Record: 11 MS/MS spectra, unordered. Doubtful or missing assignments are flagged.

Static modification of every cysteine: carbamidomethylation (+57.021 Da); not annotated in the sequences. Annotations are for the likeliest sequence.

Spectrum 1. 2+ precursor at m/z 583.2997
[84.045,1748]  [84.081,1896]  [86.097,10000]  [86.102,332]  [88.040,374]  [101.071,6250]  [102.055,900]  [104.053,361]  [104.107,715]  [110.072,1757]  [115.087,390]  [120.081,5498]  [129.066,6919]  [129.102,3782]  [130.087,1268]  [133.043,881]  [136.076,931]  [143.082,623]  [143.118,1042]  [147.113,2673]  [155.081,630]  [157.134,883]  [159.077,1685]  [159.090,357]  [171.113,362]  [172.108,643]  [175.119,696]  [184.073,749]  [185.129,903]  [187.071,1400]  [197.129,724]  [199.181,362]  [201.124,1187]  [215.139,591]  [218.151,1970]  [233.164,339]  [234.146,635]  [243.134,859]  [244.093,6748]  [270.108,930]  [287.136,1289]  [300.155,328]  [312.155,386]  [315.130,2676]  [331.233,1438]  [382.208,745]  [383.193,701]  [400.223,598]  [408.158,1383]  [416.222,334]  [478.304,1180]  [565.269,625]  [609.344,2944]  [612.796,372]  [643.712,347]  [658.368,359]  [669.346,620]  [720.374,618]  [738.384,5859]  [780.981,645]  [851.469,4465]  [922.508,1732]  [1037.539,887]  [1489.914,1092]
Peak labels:
ion	m/z
y1 +K	147.11
y2 +A	218.15
y3 +L	331.23
y4 +F	478.30
y5 +M	609.34
y6 +E	738.38
y7 +L	851.47
y8 +A	922.51
y9 +D	1037.54
b2 +GA	129.07
b3 +D	244.09
b4 +A	315.13
y1-18	129.10
y1-17	130.09
y2-17	201.12
y6-18	720.37
a2	101.07
a4	287.14
int(AL-28)	157.13
int(AD-28)	159.08
int(AL)	185.13
int(AD)	187.07
int(LE-28)	215.14
int(LE)	243.13
int(DAL)	300.16
int(EMF)	408.16
imm E-18	84.05
imm K-17	84.08
imm L/I	86.10
imm D	88.04
imm E	102.06
imm M	104.05
imm F	120.08
First choice: GADALEMFLAK
Certainty: near certain
Chemical formula: C52H84N12O16S
Explained intensity: 81%

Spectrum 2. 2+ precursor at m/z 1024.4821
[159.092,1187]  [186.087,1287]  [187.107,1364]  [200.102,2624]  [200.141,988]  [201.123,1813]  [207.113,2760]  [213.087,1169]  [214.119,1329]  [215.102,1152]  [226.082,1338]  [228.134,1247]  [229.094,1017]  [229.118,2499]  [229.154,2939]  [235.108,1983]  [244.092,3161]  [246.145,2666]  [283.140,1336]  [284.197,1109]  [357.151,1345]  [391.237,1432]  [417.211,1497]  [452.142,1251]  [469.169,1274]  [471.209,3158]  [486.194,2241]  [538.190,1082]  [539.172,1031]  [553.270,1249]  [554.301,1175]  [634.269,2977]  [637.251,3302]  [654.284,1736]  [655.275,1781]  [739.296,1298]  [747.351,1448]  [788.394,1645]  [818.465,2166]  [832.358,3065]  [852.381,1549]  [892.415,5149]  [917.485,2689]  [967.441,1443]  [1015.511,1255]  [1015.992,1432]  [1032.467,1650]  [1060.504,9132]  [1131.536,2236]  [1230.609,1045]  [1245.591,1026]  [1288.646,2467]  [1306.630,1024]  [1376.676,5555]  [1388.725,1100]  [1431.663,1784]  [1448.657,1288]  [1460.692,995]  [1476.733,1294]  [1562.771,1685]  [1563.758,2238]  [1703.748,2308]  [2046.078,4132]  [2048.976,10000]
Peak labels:
ion	m/z
y2 +NL	246.15
y8	917.49
y12	1376.68
y14 +SV	1562.77
b4	357.15
b5 +E	486.19
b16	1703.75
b16^2	852.38
y2-18	228.13
y2-17	229.12
b3-17	226.08
b5-17	469.17
b7-18	654.28
First choice: GANNESVGCLESKLEDVNL
Certainty: very likely
Chemical formula: C83H138N24O34S
Explained intensity: 21%

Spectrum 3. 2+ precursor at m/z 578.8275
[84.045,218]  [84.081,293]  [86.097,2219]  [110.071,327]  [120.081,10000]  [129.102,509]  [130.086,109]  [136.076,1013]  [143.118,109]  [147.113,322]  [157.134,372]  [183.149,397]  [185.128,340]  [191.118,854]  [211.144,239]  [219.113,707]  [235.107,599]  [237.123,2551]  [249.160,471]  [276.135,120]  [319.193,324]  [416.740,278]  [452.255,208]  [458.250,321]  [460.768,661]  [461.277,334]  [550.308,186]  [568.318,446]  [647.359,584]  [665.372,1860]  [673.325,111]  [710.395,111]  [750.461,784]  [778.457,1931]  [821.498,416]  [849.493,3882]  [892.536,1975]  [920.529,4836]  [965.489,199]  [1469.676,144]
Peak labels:
ion	m/z
y2 +FA	237.12
b5	568.32
b6 +P	665.37
b7 +I	778.46
b8 +A	849.49
b9 +A	920.53
b9^2	460.77
y2-18	219.11
b5-18	550.31
b6-18	647.36
b8-17^2	416.74
b9-17^2	452.26
a7	750.46
a8	821.50
a9	892.54
int(IA-28)	157.13
int(PI-28)	183.15
int(IA)	185.13
int(PI)	211.14
imm L/I	86.10
imm F	120.08
First choice: RPINSPIAAFA
Certainty: near certain
Chemical formula: C53H85N15O14
Explained intensity: 84%

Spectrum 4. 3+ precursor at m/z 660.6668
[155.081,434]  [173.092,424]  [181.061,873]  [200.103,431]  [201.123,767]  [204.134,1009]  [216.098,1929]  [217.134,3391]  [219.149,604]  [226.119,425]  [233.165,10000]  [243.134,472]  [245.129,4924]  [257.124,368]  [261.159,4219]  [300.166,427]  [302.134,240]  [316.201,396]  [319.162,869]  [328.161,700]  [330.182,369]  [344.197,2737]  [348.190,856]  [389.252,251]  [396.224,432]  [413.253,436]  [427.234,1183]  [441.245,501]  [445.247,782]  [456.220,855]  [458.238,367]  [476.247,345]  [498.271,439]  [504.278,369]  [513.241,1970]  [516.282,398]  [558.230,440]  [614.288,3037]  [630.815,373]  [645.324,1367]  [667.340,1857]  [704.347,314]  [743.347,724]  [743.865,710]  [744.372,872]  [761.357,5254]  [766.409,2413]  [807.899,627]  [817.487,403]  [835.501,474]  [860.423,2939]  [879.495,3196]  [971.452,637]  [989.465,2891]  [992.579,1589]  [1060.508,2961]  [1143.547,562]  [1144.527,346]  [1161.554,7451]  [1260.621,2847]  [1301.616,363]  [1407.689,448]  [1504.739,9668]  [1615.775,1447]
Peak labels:
ion	m/z
y2 +GK	204.13
y3 +D	319.16
y4 +H	456.22
y5 +G	513.24
y5^2	257.12
y6 +T	614.29
y7 +F	761.36
y8 +V	860.42
y9 +E	989.47
y10 +A	1060.51
y11 +T	1161.55
y12 +V	1260.62
y12^2	630.82
y13 +F	1407.69
y13^2	704.35
y14 +P	1504.74
b2 +FL	261.16
b3 +S	348.19
b4 +Q	476.25
y3-17	302.13
y7-18	743.35
y9-18	971.45
y11-18	1143.55
y11-17	1144.53
y14-18^2	743.87
y15-17	1615.78
y15-18^2	807.90
b3-18	330.18
b4-18	458.24
a2	233.17
int(TA-18)	155.08
int(TA)	173.09
int(LS)	201.12
int(SQ)	216.10
int(PF-28)	217.13
int(QP)	226.12
int(PF)	245.13
int(PFV)	344.20
int(PFVT)	445.25
int(PFVTA)	516.28
int(PFVTAE)	645.32
y14-18^2 isotope	744.37
First choice: FLSQPFVTAEVFTGHDGK
Certainty: near certain
Chemical formula: C92H134N22O27
Explained intensity: 82%

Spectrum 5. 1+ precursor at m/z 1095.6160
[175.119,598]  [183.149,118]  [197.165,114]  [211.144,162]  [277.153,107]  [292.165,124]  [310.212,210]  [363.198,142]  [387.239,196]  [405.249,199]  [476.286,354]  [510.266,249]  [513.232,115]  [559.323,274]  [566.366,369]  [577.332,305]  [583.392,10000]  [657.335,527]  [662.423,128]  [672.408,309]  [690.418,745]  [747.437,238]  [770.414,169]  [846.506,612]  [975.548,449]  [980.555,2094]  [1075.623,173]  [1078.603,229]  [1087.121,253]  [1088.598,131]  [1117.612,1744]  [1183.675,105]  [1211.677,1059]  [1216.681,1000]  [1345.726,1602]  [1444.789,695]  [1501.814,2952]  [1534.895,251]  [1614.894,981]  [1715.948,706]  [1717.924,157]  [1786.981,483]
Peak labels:
ion	m/z
y1 +R	175.12
y5	583.39
b5	513.23
y5-17	566.37
p-17	1078.60
int(PLV)	310.21
First choice: [+42.0106]-AGNLDPLVVR
Certainty: toss-up

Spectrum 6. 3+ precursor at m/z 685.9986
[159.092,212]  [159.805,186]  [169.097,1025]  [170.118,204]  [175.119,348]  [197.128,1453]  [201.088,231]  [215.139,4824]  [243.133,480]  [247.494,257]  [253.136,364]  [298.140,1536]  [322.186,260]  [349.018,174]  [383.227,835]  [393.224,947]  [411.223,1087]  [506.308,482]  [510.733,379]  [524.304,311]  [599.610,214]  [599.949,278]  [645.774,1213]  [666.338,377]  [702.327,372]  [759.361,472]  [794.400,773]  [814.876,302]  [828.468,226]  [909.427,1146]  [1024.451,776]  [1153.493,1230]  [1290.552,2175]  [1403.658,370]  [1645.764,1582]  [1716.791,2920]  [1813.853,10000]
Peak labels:
ion	m/z
y1 +R	175.12
y2 +F	322.19
y3 +A	393.22
y4 +L	506.31
y5 +C	666.34
y6 +Q	794.40
y7 +D	909.43
y8 +D	1024.45
y9 +E	1153.49
y10 +H	1290.55
y10^2	645.77
y11^2 +L	702.33
y13 +EI	1645.76
y14 +A	1716.79
y15 +P	1813.85
b2 +EI	243.13
b4 +PA	411.22
y13-17^2	814.88
a2	215.14
a4	383.23
int(PA)	169.10
int(AE)	201.09
int(PAE)	298.14
int(PAEIL)	524.30
First choice: EIPAEILHEDDQCLAFR
Certainty: near certain
Chemical formula: C89H138N24O30S
Explained intensity: 88%

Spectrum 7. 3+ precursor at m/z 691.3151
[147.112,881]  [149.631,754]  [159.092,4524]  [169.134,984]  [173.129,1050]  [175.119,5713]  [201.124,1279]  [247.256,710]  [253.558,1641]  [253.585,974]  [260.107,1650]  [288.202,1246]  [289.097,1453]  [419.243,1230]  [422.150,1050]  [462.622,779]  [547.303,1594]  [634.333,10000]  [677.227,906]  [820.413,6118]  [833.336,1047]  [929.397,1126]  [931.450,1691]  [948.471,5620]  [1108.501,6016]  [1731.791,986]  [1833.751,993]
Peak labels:
ion	m/z
y1 +R	175.12
y2 +I	288.20
y3 +M	419.24
y4 +Q	547.30
y5 +S	634.33
y6 +W	820.41
y7 +Q	948.47
y8 +C	1108.50
b2 +VC	260.11
y7-17	931.45
b7-18	833.34
int(SI-28)	173.13
int(SI)	201.12
int(CQ)	289.10
int(CFN)	422.15
imm W	159.09
First choice: VCFNWGSICQWSQMIR
Certainty: near certain
Chemical formula: C91H134N26O24S3
Explained intensity: 83%

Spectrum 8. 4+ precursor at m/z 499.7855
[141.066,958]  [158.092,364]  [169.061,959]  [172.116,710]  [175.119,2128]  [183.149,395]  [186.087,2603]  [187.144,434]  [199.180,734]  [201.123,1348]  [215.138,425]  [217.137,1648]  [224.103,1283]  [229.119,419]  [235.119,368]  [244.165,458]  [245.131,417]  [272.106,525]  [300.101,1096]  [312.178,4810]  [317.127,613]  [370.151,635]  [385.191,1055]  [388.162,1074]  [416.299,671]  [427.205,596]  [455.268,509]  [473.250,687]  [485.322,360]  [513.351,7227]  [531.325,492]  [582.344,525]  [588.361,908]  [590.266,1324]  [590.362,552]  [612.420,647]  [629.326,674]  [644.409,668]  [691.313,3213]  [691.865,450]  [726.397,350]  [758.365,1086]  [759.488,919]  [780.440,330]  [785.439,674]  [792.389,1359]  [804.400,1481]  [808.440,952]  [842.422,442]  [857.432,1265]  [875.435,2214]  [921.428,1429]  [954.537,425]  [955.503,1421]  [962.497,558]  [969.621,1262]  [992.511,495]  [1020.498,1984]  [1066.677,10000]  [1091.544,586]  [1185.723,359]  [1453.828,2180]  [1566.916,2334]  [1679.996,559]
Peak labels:
ion	m/z
y1 +R	175.12
y3 +LK	416.30
y4 +P	513.35
y5 +V	612.42
y6 +F	759.49
y8 +PI	969.62
y9 +P	1066.68
y12 +SYH	1453.83
y13 +I	1566.92
y14 +I	1680.00
b2 +AN	186.09
b3 +M	317.13
y16-17^2	954.54
b2-17	169.06
b3-17	300.10
a2	158.09
int(IS)	201.12
int(MI-28)	217.14
int(HP)	235.12
int(MI)	245.13
int(SYH-18)	370.15
int(SYH)	388.16
int(PPIF)	455.27
First choice: ANMIISYHPPIFVPLKR
Certainty: near certain
Chemical formula: C95H150N24O21S
Explained intensity: 50%

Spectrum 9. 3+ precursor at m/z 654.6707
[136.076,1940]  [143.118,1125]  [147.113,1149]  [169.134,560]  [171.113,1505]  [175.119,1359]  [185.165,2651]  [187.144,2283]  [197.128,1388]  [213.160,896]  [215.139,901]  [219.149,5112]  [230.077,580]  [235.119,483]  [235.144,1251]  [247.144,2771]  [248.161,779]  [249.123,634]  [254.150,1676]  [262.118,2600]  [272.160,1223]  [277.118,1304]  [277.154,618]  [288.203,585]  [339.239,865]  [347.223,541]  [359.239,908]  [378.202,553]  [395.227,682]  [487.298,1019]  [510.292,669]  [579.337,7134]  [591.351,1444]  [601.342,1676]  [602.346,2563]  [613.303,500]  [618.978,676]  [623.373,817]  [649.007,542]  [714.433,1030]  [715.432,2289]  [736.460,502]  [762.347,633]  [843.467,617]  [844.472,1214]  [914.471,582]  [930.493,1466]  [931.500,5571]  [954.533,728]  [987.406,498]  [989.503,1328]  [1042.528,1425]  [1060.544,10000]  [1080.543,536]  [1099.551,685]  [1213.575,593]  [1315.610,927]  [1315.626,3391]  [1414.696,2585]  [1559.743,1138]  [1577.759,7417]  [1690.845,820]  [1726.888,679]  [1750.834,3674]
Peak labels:
ion	m/z
y1 +K	147.11
y2 +T	248.16
y3 +F	395.23
y5 +PV	591.35
y8 +DHA	914.47
y10 +AN	1099.55
y12 +TD	1315.63
y13 +V	1414.70
y14 +Y	1577.76
y15 +I	1690.85
b2 +VA	171.11
b3 +T	272.16
y3-17	378.20
y14-18	1559.74
b3-18	254.15
a2	143.12
imm Y	136.08
First choice: VATIYVTDANDHAPVFTK
Certainty: near certain
Chemical formula: C89H136N22O28
Explained intensity: 27%

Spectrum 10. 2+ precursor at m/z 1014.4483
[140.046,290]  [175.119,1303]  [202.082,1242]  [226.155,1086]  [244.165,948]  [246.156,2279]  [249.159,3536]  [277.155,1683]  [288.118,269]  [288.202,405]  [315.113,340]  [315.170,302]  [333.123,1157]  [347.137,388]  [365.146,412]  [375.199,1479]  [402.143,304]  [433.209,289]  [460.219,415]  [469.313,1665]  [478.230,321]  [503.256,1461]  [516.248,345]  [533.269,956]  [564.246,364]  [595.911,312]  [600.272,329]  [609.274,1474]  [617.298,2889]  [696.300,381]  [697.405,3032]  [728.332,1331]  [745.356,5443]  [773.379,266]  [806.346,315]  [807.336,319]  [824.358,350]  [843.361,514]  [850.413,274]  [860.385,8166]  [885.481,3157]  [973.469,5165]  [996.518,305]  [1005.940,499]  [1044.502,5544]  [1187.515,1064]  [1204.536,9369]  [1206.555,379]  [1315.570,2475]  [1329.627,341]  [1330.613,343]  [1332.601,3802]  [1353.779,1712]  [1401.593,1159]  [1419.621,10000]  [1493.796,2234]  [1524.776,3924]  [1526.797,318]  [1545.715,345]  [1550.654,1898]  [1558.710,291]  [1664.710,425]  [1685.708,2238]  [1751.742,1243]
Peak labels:
ion	m/z
y1 +R	175.12
y2 +A	246.16
y3 +E	375.20
y4 +Q	503.26
y5 +N	617.30
y6 +Q	745.36
y7 +D	860.39
y8 +L	973.47
y9 +A	1044.50
y10 +C	1204.54
y11 +Q	1332.60
y12 +S	1419.62
y13 +M	1550.65
y14 +N	1664.71
y15 +S	1751.74
b2 +LY	277.16
b4 +SN	478.23
b5 +M	609.27
b6 +S	696.30
b7 +Q	824.36
y5-17	600.27
y6-17	728.33
y7-17	843.36
y10-17	1187.52
y11-17	1315.57
b4-18	460.22
b7-18	806.35
b7-17	807.34
a2	249.16
p-17^2	1005.94
int(SN)	202.08
int(SNM-18)	315.11
int(SNM)	333.12
int(MSQ)	347.14
int(YSN)	365.15
First choice: LYSNMSQCALDQNQEAR
Certainty: near certain
Chemical formula: C81H130N26O31S2
Explained intensity: 74%

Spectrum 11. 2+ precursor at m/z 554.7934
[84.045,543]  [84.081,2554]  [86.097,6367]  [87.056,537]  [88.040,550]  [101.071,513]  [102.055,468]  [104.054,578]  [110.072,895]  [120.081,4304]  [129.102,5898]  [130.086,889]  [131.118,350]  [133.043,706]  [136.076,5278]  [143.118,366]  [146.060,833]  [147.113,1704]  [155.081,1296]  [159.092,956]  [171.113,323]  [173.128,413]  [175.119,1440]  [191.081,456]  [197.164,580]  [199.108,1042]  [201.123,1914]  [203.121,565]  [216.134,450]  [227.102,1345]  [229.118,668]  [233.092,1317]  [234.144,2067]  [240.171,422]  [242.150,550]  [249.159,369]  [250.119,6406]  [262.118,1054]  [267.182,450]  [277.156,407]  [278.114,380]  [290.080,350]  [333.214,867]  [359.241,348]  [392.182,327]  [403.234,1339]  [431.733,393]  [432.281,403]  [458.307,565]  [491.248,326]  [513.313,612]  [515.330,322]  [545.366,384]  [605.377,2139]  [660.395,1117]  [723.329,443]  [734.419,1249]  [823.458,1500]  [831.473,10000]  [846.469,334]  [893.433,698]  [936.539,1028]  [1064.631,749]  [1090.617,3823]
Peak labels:
ion	m/z
y1 +R	175.12
y3 +AL	359.24
y4 +V	458.31
y5 +F	605.38
y6 +E	734.42
y7 +P	831.47
b2 +NY	278.11
a1	87.06
a2	250.12
int(VA-28)	143.12
int(VA)	171.11
int(PE-28)	199.11
int(PE)	227.10
imm E-18	84.05
imm L/I	86.10
imm E	102.06
imm F	120.08
imm Y	136.08
First choice: NYPEFVALR
Certainty: near certain
Chemical formula: C52H77N13O14
Explained intensity: 49%

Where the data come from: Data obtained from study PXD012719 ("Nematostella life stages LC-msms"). The origin of the sample is Nematostella vectensis. The digest was prepared with trypsin. Recorded on Q Exactive. Processing: isotope clusters collapsed and converted to charge 1; other peaks left as measured.